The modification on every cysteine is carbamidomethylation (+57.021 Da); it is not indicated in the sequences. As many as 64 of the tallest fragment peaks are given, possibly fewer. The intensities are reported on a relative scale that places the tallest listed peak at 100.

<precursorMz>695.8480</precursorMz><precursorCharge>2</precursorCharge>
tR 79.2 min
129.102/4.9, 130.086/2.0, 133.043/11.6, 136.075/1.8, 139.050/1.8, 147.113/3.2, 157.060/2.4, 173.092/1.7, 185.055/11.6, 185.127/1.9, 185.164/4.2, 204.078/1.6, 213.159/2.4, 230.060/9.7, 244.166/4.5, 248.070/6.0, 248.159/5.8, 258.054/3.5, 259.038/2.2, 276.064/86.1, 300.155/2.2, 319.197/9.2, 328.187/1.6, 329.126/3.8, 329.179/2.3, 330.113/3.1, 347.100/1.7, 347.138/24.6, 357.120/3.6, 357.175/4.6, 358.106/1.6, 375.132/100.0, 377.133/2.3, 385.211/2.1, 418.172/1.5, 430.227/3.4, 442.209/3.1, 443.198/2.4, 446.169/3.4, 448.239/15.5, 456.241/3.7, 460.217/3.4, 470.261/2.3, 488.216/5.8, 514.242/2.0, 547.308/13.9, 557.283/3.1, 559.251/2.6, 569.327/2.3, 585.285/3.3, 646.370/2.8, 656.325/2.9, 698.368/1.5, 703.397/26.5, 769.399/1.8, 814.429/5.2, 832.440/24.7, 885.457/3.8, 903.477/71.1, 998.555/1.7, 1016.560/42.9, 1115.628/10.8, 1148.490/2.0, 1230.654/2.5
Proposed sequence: CDVIAEGVVEATK
Probability correct: 99%
PTMs: only the fixed ones; Intensity explained: 85%; Bond coverage: 12 of 12; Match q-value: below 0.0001; Protein: Succinate--CoA ligase [ADP-forming] subunit beta (sucC, A0ABN3Z9V8); Position in protein: 325-337; Taxon: Bacillus atrophaeus; Measured neutral mass: 1389.681 Da
Peaks accounted for: y1-H2O = 129.10, y1-NH3 = 130.09, a1 = 133.04, y1 = 147.11, internal-AT = 173.09, internal-IA = 185.13, internal-VI-CO = 185.16, internal-VI = 213.16, a2 = 248.07, y2 = 248.16, b2-H2O = 258.05, b2 = 276.06, internal-VEA = 300.16, y3 = 319.20, internal-DVI = 328.19, a3 = 347.14, b3-H2O = 357.12, internal-AEGV = 357.18, b3 = 375.13, y4-H2O = 430.23, y4 = 448.24, b4 = 488.22, y5 = 547.31, b5 = 559.25, y6 = 646.37, y7 = 703.40, y8-H2O = 814.43, y8 = 832.44, y9-H2O = 885.46, y9 = 903.48, y10-H2O = 998.56, y10 = 1016.56, y11 = 1115.63, y12 = 1230.65

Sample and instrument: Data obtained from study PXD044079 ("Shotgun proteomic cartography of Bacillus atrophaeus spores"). Taxon: Bacillus atrophaeus ATCC 9372. Recorded for this sample: strain: ATCC 9372; material: spores; extract: SDS-PAGE single band, trypsin digest. Peptides were produced with trypsin as the protease. For these measurements the instrument was Q Exactive HF.